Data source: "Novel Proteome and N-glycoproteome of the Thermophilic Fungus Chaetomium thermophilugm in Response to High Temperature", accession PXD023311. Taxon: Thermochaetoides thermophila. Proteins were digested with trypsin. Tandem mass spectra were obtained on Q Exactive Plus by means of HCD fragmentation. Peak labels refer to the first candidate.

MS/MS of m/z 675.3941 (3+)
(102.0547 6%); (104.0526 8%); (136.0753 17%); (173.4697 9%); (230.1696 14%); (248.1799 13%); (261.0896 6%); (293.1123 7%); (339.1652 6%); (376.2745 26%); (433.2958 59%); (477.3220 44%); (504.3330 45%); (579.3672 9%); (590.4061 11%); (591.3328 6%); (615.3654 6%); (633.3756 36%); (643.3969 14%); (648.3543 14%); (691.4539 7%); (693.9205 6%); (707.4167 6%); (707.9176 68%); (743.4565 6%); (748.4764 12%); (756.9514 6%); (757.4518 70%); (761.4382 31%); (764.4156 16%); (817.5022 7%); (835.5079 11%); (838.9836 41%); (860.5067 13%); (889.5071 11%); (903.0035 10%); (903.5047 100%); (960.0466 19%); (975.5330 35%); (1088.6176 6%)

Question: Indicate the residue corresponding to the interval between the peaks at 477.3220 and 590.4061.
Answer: Gap of 113.0841 observed, consistent with residue mass 113.0841 for leucine or isoleucine (L/I).

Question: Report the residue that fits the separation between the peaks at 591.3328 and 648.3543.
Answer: Gap: 57.0215 | Match: glycine (G) | Residue mass: 57.0215

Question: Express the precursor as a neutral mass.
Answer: 2023.160 Da, the result of (m/z minus 1.00728) times 3.

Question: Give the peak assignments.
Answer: {"230.1696": "intact tag", "376.2745": "y1", "477.3220": "y2", "590.4061": "y3", "591.3328": "b3", "648.3543": "b4", "691.4539": "y4", "748.4764": "y5", "761.4382": "b5", "817.5022": "y6-H2O", "835.5079": "y6", "860.5067": "b6", "975.5330": "b7", "1088.6176": "b8"}

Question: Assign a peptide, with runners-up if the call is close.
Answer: [TMT6plex]-VFDGLVDLTSGTITK[TMT6plex]
Confidence: almost certain

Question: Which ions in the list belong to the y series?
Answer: y1, y2, y3, y4, y5 and y6.